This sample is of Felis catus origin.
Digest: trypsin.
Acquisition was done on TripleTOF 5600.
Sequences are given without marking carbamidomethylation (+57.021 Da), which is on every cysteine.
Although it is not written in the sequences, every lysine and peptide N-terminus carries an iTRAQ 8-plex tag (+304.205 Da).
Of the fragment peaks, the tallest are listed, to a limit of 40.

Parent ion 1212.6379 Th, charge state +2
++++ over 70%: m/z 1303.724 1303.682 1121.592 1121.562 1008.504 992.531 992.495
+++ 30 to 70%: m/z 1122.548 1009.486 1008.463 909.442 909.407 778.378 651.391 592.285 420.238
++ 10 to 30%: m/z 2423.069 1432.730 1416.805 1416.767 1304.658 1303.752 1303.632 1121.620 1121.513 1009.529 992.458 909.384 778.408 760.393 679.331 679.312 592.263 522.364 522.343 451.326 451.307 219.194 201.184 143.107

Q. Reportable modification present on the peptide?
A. Nope.

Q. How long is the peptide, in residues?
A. Residues: 17.

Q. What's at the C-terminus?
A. Lysine, symbol K.

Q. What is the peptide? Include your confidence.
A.
* DGDSVMVLPTIPEDEAK | secure

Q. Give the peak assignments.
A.
420.24	b1
451.33	y1
522.36	y2
592.29	b3
651.39	y3
679.31	b4
760.39	b5-H2O
778.38	b5
909.44	b6
992.53	y6
1008.50	b7
1121.59	b8
1303.72	y9
1416.81	y10

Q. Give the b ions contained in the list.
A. b1, b3, b4, b5, b6, b7 and b8.

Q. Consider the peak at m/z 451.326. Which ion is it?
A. Assignment for m/z 451.326: y1, i.e. the last residue (K), charge 1+.